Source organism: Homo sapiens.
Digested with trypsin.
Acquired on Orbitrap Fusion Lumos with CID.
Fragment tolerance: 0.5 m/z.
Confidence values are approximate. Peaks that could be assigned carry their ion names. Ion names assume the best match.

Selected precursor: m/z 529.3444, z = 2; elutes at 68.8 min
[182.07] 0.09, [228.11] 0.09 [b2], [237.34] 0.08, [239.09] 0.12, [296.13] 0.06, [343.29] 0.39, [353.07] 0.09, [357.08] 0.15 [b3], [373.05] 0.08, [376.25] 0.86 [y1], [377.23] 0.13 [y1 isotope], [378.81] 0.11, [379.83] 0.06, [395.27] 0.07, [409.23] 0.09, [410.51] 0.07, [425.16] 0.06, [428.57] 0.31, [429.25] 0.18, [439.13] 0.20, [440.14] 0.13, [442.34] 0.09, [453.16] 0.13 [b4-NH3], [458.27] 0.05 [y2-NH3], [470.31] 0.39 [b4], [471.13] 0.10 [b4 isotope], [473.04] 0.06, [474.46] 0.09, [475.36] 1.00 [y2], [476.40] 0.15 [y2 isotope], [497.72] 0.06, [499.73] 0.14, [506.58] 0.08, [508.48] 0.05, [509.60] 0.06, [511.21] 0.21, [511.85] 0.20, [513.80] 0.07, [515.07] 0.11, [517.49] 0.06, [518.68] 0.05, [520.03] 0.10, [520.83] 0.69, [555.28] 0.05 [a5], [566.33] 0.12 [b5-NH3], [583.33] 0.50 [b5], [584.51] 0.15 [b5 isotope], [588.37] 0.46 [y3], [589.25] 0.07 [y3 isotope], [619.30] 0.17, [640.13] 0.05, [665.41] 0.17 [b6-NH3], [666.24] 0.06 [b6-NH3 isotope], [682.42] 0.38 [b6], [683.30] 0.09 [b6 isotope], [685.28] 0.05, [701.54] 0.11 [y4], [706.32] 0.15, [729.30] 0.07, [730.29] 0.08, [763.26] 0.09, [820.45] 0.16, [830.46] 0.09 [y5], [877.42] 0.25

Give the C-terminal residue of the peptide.
Lysine (K).

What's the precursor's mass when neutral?
1056.674 Da, where the mass equals 2 times (m/z − 1.00728).

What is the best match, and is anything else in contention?
LNELLVK(+229.16) (prob. 0.99)